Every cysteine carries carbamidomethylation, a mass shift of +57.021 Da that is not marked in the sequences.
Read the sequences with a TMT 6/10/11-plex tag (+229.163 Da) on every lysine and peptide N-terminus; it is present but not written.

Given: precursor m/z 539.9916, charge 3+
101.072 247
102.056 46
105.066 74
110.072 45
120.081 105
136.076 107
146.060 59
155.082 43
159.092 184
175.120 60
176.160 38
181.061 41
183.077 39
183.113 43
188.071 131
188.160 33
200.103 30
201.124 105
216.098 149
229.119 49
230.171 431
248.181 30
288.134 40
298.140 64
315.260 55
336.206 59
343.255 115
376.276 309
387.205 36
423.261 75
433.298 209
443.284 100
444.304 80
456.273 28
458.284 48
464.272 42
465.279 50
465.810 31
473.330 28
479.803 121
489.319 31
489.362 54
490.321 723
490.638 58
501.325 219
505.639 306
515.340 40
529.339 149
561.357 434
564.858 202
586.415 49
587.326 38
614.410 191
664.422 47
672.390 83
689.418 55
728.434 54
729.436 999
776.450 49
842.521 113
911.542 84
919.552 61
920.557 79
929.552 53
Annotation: 101.072: Q immonium, 183.113: int IS-H2O, 200.103: int QA, 201.124: int IS, 216.098: int SQ, 229.119: int ID, 230.171: tag ion, 315.260: a1, 343.255: b1, 376.276: y1, 433.298: y2, 444.304: b2, 473.330: a3, 490.321: y3, 501.325: b3, 561.357: y4, 586.415: a4, 614.410: b4, 672.390: y5-NH3, 689.418: y5, 729.436: b5, 776.450: y6, 842.521: b6, 911.542: b7-H2O, 929.552: b7
Candidate: LTGIDISQAGGK (0.99)
PTMs: only the fixed ones | Error: +1.6 ppm | Backbone bonds with an ion: 11 of 11 | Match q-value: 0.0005 | Species: Oreochromis niloticus

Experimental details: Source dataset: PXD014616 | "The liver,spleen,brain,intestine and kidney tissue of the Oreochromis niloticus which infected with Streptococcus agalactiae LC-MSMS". The material is from Oreochromis niloticus niloticus. Tissue lysis in urea/SDS, reduction, alkylation, trypsin digestion, TMT labelling, pooling, high-pH reversed-phase fractionation, then nanoLC C18 with Q Exactive MS/MS (m/z 350-1300). Recorded for this sample: fraction: 5. The protease used was trypsin. Setup: Q Exactive, HCD.